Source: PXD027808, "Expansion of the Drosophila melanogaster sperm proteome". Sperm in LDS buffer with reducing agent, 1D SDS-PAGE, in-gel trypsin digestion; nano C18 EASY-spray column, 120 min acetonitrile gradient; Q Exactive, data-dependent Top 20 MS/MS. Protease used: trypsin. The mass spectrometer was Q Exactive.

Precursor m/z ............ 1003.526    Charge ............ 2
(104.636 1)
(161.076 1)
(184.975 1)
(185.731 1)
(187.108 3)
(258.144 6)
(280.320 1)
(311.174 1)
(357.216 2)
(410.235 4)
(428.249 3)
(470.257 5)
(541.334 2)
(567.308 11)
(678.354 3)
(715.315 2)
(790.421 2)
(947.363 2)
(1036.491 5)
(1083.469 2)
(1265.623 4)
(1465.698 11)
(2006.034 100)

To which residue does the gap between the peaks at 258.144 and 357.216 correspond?
A gap of 99.072 fits valine (V), residue mass 99.068.

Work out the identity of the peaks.
470.26,y4
567.31,y5
1036.49,y9
1265.62,y11
1465.70,y13
187.11,b2
258.14,b3
357.22,b4
428.25,b5
541.33,b6
678.35,y6-NH3
410.24,b5-H2O
2006.03,p

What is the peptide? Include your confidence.
SVAVAIAETKPEDQPPPEK
Probability: 99%
Other contenders: nothing close

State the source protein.
GH11706p (Dmel\CG14355, Q9VFM5), residues 7 to 25.

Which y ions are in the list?
y4, y5, y9, y11 and y13.

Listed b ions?
b2, b3, b4, b5 and b6.

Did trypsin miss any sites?
None were missed.